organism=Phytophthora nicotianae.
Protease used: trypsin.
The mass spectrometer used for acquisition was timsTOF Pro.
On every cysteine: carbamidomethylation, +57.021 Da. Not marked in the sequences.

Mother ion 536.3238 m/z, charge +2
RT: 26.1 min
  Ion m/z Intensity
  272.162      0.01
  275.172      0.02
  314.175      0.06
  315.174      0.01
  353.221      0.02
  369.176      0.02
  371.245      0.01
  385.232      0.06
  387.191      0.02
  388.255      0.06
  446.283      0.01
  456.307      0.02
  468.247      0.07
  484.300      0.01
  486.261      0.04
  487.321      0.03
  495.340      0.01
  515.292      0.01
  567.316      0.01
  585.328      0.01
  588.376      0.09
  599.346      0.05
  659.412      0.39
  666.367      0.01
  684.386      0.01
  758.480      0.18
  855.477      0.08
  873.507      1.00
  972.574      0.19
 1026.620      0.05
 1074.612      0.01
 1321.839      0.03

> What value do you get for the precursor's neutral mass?
Applying (m/z − 1.00728) × 2 yields 1070.633 Da.

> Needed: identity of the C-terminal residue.
Lysine [K].

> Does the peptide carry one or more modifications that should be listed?
No, none.

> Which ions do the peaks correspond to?
275.172 -> y2 | 388.255 -> y3 | 487.321 -> y4 | 588.376 -> y5 | 659.412 -> y6 | 758.480 -> y7 | 873.507 -> y8 | 972.574 -> y9 | 314.175 -> b3 | 585.328 -> b6 | 684.386 -> b7 | 567.316 -> b6-H2O | 272.162 -> internal VAT | 387.191 -> internal DVAT

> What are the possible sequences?
VVDVATVLQK (99%)

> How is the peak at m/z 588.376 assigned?
Peak at m/z 588.376, assigned y5: the last 5 residues (TVLQK), charge 1+.

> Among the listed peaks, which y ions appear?
y2, y3, y4, y5, y6, y7, y8 and y9.

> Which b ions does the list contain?
b3, b6 and b7.

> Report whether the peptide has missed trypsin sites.
None were missed.